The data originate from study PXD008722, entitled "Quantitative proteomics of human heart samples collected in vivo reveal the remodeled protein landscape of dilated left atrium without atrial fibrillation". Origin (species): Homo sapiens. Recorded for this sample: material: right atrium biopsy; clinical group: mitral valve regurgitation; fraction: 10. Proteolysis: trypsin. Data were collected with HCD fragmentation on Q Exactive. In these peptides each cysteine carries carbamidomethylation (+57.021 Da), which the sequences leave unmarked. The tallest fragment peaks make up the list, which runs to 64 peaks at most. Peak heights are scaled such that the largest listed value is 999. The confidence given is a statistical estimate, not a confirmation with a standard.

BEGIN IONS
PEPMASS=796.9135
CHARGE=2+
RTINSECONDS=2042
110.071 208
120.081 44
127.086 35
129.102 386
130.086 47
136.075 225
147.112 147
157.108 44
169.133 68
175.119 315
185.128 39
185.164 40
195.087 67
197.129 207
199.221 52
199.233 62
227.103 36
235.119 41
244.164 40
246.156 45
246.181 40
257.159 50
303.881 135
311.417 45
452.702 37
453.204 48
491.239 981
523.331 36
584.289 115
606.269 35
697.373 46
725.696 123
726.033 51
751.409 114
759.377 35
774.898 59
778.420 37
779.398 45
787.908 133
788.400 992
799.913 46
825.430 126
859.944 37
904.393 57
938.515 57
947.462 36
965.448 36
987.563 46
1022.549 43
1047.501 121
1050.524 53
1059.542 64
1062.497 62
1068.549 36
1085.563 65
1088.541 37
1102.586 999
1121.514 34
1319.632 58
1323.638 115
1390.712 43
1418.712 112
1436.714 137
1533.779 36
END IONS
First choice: RIGPVTYSIDGCVR (0.99)
Modified residues: only the fixed ones
Formula: C68H113N21O21S
Monoisotopic mass: 1591.8141 Da
Explained intensity: 60%
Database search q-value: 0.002
From protein: Laminin subunit alpha-2 (LAMA2, P24043)
Position in protein: 2898-2911
Order not shown by the fragments: G3-V5, T6-I9, G11-C12
Labelled peaks: 1102.59 -> b10, 788.40 -> precursor-NH3^2, 491.24 -> y4, 175.12 -> y1, 136.08 -> Y immonium, 197.13 -> PV internal, 1436.71 -> y13, 787.91 -> precursor-H2O^2, 1323.64 -> y12, 1418.71 -> b13, 169.13 -> PV-CO internal, 1085.56 -> b10-NH3, 1319.63 -> b12, 257.16 -> y2-NH3, 987.56 -> b9, 157.11 -> y1-H2O, 1390.71 -> a13, 523.33 -> b5, 606.27 -> y5